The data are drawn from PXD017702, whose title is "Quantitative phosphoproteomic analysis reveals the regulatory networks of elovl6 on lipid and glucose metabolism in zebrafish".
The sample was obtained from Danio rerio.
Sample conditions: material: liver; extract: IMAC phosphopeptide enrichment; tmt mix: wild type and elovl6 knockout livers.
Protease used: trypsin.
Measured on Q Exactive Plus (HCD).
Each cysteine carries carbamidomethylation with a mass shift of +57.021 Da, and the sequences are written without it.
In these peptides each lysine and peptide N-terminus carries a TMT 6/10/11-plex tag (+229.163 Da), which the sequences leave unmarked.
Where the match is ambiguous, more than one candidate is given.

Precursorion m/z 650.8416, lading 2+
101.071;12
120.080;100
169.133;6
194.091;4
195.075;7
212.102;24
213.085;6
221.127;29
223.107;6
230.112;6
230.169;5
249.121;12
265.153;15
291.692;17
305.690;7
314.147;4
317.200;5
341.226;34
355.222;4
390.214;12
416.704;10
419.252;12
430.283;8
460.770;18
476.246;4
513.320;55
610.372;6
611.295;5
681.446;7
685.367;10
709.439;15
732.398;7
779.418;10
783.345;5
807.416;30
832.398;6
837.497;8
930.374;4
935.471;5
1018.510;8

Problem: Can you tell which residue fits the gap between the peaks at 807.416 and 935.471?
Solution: Gap of 128.055 observed, consistent with residue mass 128.059 for glutamine (Q).

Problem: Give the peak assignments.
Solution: 120.080: immonium F | 513.320: b3-H3PO4 | 807.416: b5 | 221.127: internal-TF-CO | 212.102: internal-QT-H2O | 709.439: b5-H3PO4 | 265.153: y2 | 249.121: internal-TF | 101.071: immonium Q | 779.418: a5 | 430.283: b2 | 837.497: b6-H3PO4 | 1018.510: b7-H2O | 610.372: b4-H3PO4 | 230.112: internal-QT | 230.169: intact tag | 611.295: b3 | 317.200: b1 | 935.471: b6 | 476.246: y4-H2O

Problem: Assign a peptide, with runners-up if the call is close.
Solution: SIT[Phospho]PVQTFV
Confidence: 99%

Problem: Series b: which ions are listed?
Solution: b1, b2, b3, b5 and b6.

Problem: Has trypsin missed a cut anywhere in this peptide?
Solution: Missed sites: 0.